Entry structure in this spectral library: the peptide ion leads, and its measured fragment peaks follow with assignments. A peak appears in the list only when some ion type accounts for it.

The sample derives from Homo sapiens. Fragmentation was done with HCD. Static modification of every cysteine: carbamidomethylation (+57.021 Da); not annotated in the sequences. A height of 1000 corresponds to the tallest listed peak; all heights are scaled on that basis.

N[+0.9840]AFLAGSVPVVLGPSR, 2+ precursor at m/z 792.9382
- 120.081/363 = Imm-F
- 159.077/21 = a2
- 175.119/80 = y1
- 187.071/53 = b2
- 219.112/20 = int AF
- 233.164/19 = int FL-CO
- 261.157/32 = int FL
- 334.138/431 = b3
- 416.223/108 = y4
- 447.224/178 = b4
- 518.261/90 = b5
- 529.308/86 = y5
- 644.300/55 = b7-H2O
- 709.430/27 = y7-H2O
- 743.374/34 = b8-H2O
- 824.496/1000 = y8
- 923.566/160 = y9
- 1010.597/154 = y10
- 1067.618/765 = y11
- 1138.655/562 = y12
- 1251.737/80 = y13
Estimated confidence: 99%

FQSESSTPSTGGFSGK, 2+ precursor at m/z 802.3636
- 120.081/982 = Imm-F
- 129.103/78 = y1-H2O
- 147.113/186 = y1
- 185.092/67 = int PS
- 204.135/95 = y2
- 259.108/246 = b2-NH3
- 276.135/594 = b2
- 363.165/74 = b3
- 474.198/53 = b4-H2O
- 495.256/60 = y5
- 653.329/60 = y7
- 719.825/56 = y15-H2O^2
- 837.411/1000 = y9
- 938.460/115 = y10
- 1025.494/98 = y11
- 1112.521/299 = y12
- 1241.560/67 = y13
- 1328.601/689 = y14
Estimated confidence: 99%

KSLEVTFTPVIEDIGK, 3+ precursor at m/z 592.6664
- 120.081/733 = Imm-F
- 129.103/243 = y1-H2O
- 130.087/50 = y1-NH3
- 147.113/87 = y1
- 169.134/452 = int PV-CO
- 173.129/61 = int SL-CO
- 186.124/58 = y2-H2O
- 197.129/321 = int PV
- 201.124/100 = int SL
- 204.135/252 = y2
- 221.129/104 = int TF-CO
- 243.135/84 = int LE
- 249.124/95 = int TF
- 310.213/91 = int PVI
- 312.156/53 = int SLE-H2O
- 317.219/357 = y3
- 330.166/101 = int SLE
- 358.162/233 = int IED
- 429.235/52 = int SLEV
- 432.247/211 = y4
- 435.751/587 = y8^2
- 440.255/55 = b4-H2O
- 443.251/78 = int LEVT
- 444.746/48 = b8-H2O^2
- 453.752/56 = b8^2
- 457.228/64 = int VIED
- 458.265/79 = b4
- 486.275/49 = y9^2
- 543.277/78 = y5-H2O
- 554.284/383 = int PVIED
- 557.331/212 = b5
- 561.289/335 = y5
- 640.369/349 = b6-H2O
- 658.379/399 = b6
- 667.369/87 = int PVIEDI
- 674.374/993 = y6
- 773.442/354 = y7
- 777.453/62 = a7
- 787.438/127 = b7-H2O
- 805.447/482 = b7
- 870.495/1000 = y8
- 888.485/199 = b8-H2O
- 906.495/288 = b8
- 971.543/58 = y9
Estimated confidence: 99%

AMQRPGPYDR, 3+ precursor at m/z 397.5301
- 112.088/42 = Imm-R-NH3
- 127.087/994 = int PG-CO
- 136.077/15 = Imm-Y
- 155.082/29 = int PG
- 157.109/20 = y1-H2O
- 158.093/20 = y1-NH3
- 175.090/403 = a2
- 175.120/564 = y1
- 203.084/73 = b2
- 260.109/20 = int MQ
- 275.636/91 = y4^2
- 285.167/189 = int QR
- 352.671/112 = y6^2
- 430.723/111 = y7^2
- 453.210/25 = y3
- 485.750/183 = y8-H2O^2
- 486.242/545 = y8-NH3^2
- 494.752/1000 = y8^2
- 530.225/39 = int PGPYD
- 550.263/107 = y4
- 560.272/308 = y9^2
- 560.775/408 = y9^2 isotope
- 607.288/48 = y5
- 686.321/82 = y6-H2O
- 704.338/606 = y6
Estimated confidence: 99%

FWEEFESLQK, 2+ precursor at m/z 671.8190
- 120.081/1000 = Imm-F
- 129.102/112 = y1-H2O
- 130.086/57 = y1-NH3
- 147.112/93 = y1
- 159.091/321 = Imm-W
- 201.123/42 = int SL
- 242.149/55 = int LQ
- 249.123/80 = int EF-CO
- 257.160/123 = y2-H2O
- 258.144/216 = y2-NH3
- 275.171/141 = y2
- 277.118/126 = int EF
- 306.160/923 = a2
- 316.128/82 = int WE
- 329.183/41 = int SLQ
- 334.155/514 = b2
- 346.139/90 = int FES-H2O
- 364.150/51 = int FES
- 388.149/83 = int EEF-H2O
- 388.255/107 = y3
- 406.162/57 = int EEF
- 445.172/49 = int WEE
- 463.197/59 = b3
- 475.286/352 = y4
- 604.330/151 = y5
- 751.396/296 = y6
- 862.428/105 = y7-H2O
- 880.440/263 = y7
- 991.471/211 = y8-H2O
- 1009.482/700 = y8
Estimated confidence: 99%